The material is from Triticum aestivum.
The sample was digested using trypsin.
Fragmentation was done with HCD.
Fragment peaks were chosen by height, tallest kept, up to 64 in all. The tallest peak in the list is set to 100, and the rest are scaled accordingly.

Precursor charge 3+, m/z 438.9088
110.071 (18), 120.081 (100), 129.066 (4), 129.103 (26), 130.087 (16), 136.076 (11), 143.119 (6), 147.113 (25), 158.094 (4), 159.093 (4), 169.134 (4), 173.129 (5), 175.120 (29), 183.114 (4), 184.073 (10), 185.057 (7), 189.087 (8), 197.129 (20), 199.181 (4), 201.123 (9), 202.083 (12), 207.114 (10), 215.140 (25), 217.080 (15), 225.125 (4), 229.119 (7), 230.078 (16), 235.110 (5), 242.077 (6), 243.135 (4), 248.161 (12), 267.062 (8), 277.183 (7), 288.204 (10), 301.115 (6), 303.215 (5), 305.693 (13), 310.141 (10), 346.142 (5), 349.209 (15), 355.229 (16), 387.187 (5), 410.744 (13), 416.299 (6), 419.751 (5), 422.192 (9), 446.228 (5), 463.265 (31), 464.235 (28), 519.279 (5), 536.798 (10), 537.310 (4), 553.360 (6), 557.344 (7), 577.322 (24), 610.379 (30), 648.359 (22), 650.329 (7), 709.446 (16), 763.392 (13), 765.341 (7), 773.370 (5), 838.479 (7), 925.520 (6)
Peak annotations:
175.120,y(1)
303.215,y(2)
416.299,y(3)
553.360,y(4)
277.183,y(4)(2+)
610.379,y(5)
305.693,y(5)(2+)
709.446,y(6)
355.229,y(6)(2+)
838.479,y(7)
419.751,y(7)(2+)
925.520,y(8)
463.265,y(8)(2+)
536.798,y(9)(2+)
243.135,b(2)
158.094,y(1)-17
410.744,y(7)-18(2+)
225.125,b(2)-18
215.140,a(2)
201.123,internal EV-28
207.114,internal FS-28
229.119,internal EV
235.110,internal FS
110.071,immonium H
120.081,immonium F
Match: ELFSEVGHLKR
How sure: 0.99
Runners-up: none
Modifications: none; Elemental formula: C59H95N17O17; Theoretical neutral mass: 1313.7092 Da; Error: -3.5 ppm; Explained intensity: 49%; Residues whose order the peaks leave open: E1-L2